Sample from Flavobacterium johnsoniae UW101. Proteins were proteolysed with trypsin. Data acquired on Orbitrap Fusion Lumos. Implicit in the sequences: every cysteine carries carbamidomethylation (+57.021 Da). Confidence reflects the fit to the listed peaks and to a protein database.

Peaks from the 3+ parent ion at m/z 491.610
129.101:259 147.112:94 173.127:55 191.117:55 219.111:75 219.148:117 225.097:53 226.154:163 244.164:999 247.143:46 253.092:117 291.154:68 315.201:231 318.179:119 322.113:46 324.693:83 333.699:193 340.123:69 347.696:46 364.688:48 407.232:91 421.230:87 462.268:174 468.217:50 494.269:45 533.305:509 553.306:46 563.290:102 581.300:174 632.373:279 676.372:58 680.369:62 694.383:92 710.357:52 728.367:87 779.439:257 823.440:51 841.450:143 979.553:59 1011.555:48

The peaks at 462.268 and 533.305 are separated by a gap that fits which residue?
A difference of 71.037 is observed; it matches alanine (A), residue mass 71.037.

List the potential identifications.
- LKDHSIFVAFAPK: high

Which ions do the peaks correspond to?
129.10 → y1-H2O+
147.11 → y1+
191.12 → int AF-CO
219.11 → int AF
219.15 → int FV-CO
225.10 → int HS
226.15 → y2-H2O+
244.16 → y2+
247.14 → int FV
253.09 → int DH
291.15 → b5++
315.20 → y3+
318.18 → int FVA
322.11 → int DHS-H2O
340.12 → int DHS
347.70 → b6++
421.23 → b7++
462.27 → y4+
468.22 → int KDHS
494.27 → b4+
533.31 → y5+
553.31 → a5+
563.29 → b5-H2O+
581.30 → b5+
632.37 → y6+
676.37 → b6-H2O+
680.37 → y12++
694.38 → b6+
779.44 → y7+
823.44 → b7-H2O+
841.45 → b7+
979.55 → y9+
1011.56 → b9+

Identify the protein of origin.
Peptidoglycan glycosyltransferase (Fjoh_1455, A5FJX5), residues 539 to 551.

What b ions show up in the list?
b4, b5, b6, b7 and b9.

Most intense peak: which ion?
m/z 244.164 represents y2+, namely the last 2 residues (PK), charge 1+.